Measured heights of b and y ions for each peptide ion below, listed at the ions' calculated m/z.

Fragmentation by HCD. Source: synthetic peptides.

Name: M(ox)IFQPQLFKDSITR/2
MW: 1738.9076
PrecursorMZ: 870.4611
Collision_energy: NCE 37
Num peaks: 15
175.119 15 y1
261.127 34 b2
276.167 2 y2
408.195 37 b3
476.283 40 y4
554.311 2 y9^2
591.310 11 y5
602.838 15 y10^2
719.405 9 y6
866.473 20 y7
979.557 17 y8
1107.616 8 y9
1204.668 100 y10
1332.727 8 y11
1479.795 7 y12

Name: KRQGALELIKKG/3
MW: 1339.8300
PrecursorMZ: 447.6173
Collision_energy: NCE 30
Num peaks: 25
204.134 100 y2
223.160 5 y4^2
235.645 5 b4^2
271.164 43 b5^2
279.702 41 y5^2
285.203 5 b2
327.706 84 b6^2
332.229 78 y3
344.224 16 y6^2
392.227 70 b7^2
400.766 22 y7^2
445.313 70 y4
448.769 65 b8^2
470.283 16 b4
505.311 19 b9^2
541.320 73 b5
558.397 86 y5
569.359 14 b10^2
606.875 14 y11^2
654.405 35 b6
687.440 65 y6
783.447 46 b7
800.524 11 y7
896.531 22 b8
1009.615 27 b9

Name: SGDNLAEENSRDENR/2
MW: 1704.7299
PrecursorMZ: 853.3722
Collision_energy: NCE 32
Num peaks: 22
175.119 18 y1
260.088 4 b3
289.162 35 y2
374.131 13 b4
418.204 32 y3
445.707 9 y7^2
487.215 11 b5
510.229 15 y8^2
533.231 8 y4
558.252 3 b6
574.750 3 y9^2
610.269 5 y10^2
666.811 5 y11^2
687.294 1 b7
723.832 100 y12^2
776.365 1 y6
781.346 8 y13^2
890.407 3 y7
1019.450 1 y8
1288.540 21 b12
1417.583 13 b13
1531.625 4 b14

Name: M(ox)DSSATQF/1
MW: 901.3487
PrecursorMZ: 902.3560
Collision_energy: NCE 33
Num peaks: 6
263.070 100 b2
294.145 15 y2
350.102 50 b3
395.193 16 y3
508.171 11 b5
609.218 17 b6